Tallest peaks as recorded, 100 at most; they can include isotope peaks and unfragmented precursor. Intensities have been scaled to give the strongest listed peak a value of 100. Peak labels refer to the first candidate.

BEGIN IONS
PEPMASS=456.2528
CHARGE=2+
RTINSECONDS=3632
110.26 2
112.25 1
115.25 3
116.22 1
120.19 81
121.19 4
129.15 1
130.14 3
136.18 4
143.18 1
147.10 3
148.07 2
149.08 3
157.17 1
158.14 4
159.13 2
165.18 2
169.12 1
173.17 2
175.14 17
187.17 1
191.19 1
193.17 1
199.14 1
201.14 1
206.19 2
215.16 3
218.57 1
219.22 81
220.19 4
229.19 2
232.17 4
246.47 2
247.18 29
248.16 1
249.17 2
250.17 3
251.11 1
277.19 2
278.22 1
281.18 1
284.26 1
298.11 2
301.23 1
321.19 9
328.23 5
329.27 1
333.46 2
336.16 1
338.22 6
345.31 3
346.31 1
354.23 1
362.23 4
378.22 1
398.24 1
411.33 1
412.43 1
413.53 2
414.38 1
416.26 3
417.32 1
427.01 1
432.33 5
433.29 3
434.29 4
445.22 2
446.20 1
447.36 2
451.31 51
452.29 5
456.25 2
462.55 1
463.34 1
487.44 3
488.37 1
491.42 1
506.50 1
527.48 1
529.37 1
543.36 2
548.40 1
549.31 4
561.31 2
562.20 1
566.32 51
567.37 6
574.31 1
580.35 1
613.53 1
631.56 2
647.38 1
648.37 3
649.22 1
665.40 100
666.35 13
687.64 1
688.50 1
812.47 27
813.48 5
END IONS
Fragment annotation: y5+ = 665.40, a2+ = 219.22, immonium F = 120.19, y3+ = 451.31, y4+ = 566.32, b2+ = 247.18, y6+ = 812.47, y1+ = 175.14, y5+ 13C = 666.35, y2-NH3+ = 321.19, y4+ 13C = 567.37, y2+ = 338.22, y3+ 13C = 452.29, b3-H2O+ = 328.23, y6+ 13C = 813.48, y1-NH3+ = 158.14, y3-NH3+ = 434.29, immonium Y = 136.18, y4-NH3+ = 549.31, y5-NH3+ = 648.37, b2-H2O+ = 229.19, y5-NH3+ 13C = 649.22
Interpretation: VFVDLYR
Est. probability: 99%
Chemical formula: C44H66N10O11; Monoisotopic mass: 910.4913 Da; Matched intensity: 79%; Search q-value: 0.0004; Source protein: Valine--tRNA ligase (valS, A0ABU5LVM4); Residues: 157-163

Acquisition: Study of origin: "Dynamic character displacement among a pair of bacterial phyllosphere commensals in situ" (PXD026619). Species in the dataset: Rhizobium sp. Leaf68 and Sphingomonas sp. Leaf257. The digesting enzyme was trypsin. For these measurements the instrument was Orbitrap Fusion and fragmentation was done by HCD. Expect fragment mass errors of up to 0.5 m/z.